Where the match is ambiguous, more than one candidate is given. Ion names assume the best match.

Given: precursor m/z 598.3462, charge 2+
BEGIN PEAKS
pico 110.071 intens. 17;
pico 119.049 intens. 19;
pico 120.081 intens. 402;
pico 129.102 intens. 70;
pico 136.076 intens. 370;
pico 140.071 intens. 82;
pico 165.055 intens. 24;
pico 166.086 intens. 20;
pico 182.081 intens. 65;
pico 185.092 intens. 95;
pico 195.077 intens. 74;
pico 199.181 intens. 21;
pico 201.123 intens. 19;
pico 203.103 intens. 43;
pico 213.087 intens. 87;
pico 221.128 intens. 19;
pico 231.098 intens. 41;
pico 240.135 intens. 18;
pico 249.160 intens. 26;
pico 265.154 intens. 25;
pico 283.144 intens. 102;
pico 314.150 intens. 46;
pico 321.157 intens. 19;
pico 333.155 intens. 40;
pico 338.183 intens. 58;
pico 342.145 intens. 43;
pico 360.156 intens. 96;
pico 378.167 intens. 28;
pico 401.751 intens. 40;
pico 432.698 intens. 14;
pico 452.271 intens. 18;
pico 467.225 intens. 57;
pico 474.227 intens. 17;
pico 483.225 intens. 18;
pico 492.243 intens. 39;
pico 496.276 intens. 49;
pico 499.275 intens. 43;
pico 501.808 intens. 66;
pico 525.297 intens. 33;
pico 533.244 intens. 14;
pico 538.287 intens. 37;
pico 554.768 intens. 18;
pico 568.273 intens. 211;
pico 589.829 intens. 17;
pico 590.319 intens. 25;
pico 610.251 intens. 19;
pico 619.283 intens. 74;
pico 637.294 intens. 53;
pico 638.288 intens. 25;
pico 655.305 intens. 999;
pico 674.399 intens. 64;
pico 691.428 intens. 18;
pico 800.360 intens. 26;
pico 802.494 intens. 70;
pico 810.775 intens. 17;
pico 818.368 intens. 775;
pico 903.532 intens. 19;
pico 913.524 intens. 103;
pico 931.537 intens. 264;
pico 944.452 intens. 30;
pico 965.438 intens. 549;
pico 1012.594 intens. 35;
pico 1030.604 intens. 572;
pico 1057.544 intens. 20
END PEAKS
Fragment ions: {"y1 +F": 166.09, "y2 +V": 265.15, "b5": 674.40, "b6 +K": 802.49, "b6²⁺": 401.75, "b7 +E": 931.54, "b8 +V": 1030.60, "b7-H2O": 913.52, "b8-H2O": 1012.59, "p-NH3²⁺": 589.83, "immonium F": 120.08}
Peptide: RKFLEKEVF (high)
Chemical formula: C57H90N14O14
Calculated mass: 1194.6761 Da
Matched intensity: 25%
Bond coverage: 4 of 8
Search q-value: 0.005
From protein: Protein polybromo-1 (PBRM1, Q86U86)
Protein positions: 1010-1018
Protein's organism: Homo sapiens
Order taken from the database: R1-E5
Another precursor seems to contribute: ETFYSTERY, charge 2, m/z 598.27; its peaks: y1 182.08, b2 231.10, y2 338.18, b3 378.17, y3 467.23, y4 568.27, y5 655.31, y6 818.37, y7 965.44

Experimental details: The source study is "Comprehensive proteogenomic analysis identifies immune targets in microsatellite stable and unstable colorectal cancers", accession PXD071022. Source organism: Homo sapiens. Experimental condition: material: primary tumor tissue (colon); clinical group: colorectal adenocarcinoma; extract: HLA class I peptides (W6/32 immunoprecipitation). The workflow contained no protease digestion step. Acquisition was done on Orbitrap Ascend.